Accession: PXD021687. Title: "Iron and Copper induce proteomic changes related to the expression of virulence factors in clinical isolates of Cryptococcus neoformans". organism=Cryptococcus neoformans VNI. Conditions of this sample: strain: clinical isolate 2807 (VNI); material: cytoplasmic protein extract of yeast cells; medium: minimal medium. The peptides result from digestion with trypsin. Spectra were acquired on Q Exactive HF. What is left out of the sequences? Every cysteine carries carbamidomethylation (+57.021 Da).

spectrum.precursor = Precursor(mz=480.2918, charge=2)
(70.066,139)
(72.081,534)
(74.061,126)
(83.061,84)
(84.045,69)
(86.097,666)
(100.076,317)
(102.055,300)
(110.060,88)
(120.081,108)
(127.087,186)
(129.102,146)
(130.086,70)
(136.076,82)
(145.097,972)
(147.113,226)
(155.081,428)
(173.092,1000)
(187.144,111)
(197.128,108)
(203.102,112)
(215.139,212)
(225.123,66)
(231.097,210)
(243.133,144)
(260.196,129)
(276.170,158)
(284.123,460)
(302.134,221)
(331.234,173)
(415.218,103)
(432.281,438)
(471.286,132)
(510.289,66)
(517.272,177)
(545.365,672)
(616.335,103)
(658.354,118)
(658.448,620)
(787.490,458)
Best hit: ATEIITALK, confident
Modified residues: none; Precursor mass error: -0.9 ppm; Explained intensity: 80%; Backbone bonds with an ion: 7 of 8; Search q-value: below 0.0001; Order not shown by the fragments: A1-T2
Fragment ions: 173.092 = b2+; 145.097 = a2+; 545.365 = y5+; 86.097 = imm L/I; 658.448 = y6+; 284.123 = b3-H2O+; 787.490 = y7+; 432.281 = y4+; 155.081 = b2-H2O+; 102.055 = imm E; 147.113 = y1+; 302.134 = b3+; 215.139 = IT internal; 231.097 = TE internal; 331.234 = y3+; 129.102 = y1-H2O+; 243.133 = EI internal; 471.286 = precursor-H2O++; 260.196 = y2+; 74.061 = imm T; 203.102 = TE-CO internal; 187.144 = IT-CO internal; 197.128 = IT-H2O internal; 415.218 = b4+; 130.086 = y1-NH3+; 84.045 = imm E-H2O; 225.123 = EI-H2O internal; 510.289 = b5-H2O+